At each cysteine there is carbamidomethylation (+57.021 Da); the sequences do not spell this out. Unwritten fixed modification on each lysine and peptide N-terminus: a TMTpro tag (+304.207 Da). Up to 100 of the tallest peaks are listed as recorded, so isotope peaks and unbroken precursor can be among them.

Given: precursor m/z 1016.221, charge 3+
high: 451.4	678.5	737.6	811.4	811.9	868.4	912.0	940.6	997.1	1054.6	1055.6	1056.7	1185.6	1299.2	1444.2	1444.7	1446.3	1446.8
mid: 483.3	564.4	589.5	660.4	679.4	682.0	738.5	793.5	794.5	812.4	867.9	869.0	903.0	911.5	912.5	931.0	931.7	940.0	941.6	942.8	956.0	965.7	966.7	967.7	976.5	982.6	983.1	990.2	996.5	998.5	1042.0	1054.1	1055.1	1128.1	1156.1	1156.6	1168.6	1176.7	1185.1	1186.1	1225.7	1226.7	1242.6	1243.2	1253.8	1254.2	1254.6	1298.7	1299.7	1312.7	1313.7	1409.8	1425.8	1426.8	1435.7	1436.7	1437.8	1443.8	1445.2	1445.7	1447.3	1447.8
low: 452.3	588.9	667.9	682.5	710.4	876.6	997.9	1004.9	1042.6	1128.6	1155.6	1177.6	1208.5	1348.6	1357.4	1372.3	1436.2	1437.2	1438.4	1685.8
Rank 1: KPMPNWGSDLSGIDFDNIK
Estimated probability: 99%
Chemical formula: C119[13C]21H219N27[15N]6O39S
Theoretical neutral mass: 3045.6415 Da
Bond coverage: 15 of 18
Residues whose order the peaks leave open: P2-M3, P4-N5, S8-D9
Peak labels: y1 (451.4) | y1 isotope (452.3) | b3++ (483.3) | y2 (564.4) | b5++ (588.9) | y3 (678.5) | y3 isotope (679.4) | b6++ (682.0) | b7++ (710.4) | b1 (737.6) | b1 isotope (738.5) | y4 (793.5) | y4 isotope (794.5) | b9++ (811.4) | b10++ (868.4) | b11++ (912.0) | b12-H2O++ (931.0) | b12++ (940.0) | y5 (940.6) | y5 isotope (941.6) | b3 (965.7) | b3 isotope (966.7) | b13++ (996.5) | b14++ (1054.1) | y6 (1055.6) | y6 isotope (1056.7) | y18++ (1155.6) | y7 (1168.6) | b5 (1176.7) | b5 isotope (1177.6) | b16++ (1185.6) | y8 (1225.7) | y8 isotope (1226.7) | b17++ (1242.6) | b18++ (1299.2) | y9 (1312.7) | y9 isotope (1313.7) | y10 (1425.8) | y10 isotope (1426.8)

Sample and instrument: Material from Streptomyces formicae was analysed. Conditions of this sample: material: whole-cell biomass; medium: SFM agar; time: 5 days growth. Cleavage enzyme: trypsin. The spectra come from Orbitrap Eclipse, and fragmentation was by CID. Fragment tolerance: 0.5 m/z.